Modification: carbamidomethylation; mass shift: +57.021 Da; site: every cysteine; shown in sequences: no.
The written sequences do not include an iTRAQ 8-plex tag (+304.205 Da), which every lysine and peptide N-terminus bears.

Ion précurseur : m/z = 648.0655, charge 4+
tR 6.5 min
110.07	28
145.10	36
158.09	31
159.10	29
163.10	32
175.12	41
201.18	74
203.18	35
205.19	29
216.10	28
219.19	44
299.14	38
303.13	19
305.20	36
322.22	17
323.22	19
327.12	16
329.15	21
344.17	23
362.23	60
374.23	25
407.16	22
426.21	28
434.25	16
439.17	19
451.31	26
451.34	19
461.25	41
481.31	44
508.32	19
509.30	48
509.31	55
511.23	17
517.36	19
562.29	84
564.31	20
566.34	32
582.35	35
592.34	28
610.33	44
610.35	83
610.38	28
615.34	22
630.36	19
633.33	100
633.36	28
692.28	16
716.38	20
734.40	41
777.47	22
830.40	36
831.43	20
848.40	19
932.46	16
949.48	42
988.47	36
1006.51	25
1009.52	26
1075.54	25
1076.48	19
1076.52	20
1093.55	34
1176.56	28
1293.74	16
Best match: GFTPSNTGGGTNTSGTNTATTNAR - good
Formula: C97[13C]7H169N34[15N]O42 | Precursor mass error: -1.6 ppm | Matched intensity: 41% | Backbone bonds with an ion: 9 of 23 | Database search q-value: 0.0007 | Precursor neutral mass: 2588.233 Da
Fragment matches:
| m/z | ion |
|---|---|
| 175.12 | y1 |
| 461.25 | y4 |
| 562.29 | y5 |
| 633.33 | y6 |
| 949.48 | y9 |
| 362.23 | b1 |
| 509.30 | b2 |
| 610.35 | b3 |
| 1009.52 | b7 |
| 716.38 | y7-H2O |
| 830.40 | y8-H2O |
| 932.46 | y9-NH3 |
| 988.47 | y10-H2O |
| 1076.48 | y11-NH3 |
| 1176.56 | y12-H2O |
| 592.34 | b3-H2O |
| 481.31 | a2 |
| 582.35 | a3 |
| 216.10 | int TGG |
| 303.13 | int SNT |

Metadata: Species of origin: Arachis hypogaea. Conditions of this sample: run type: fraction series; material: shell; extract: high-pH reversed-phase peptide fraction; itraq channels: mixed treatment conditions. Protease for the digest: trypsin. Note that the instrument was TripleTOF 5600.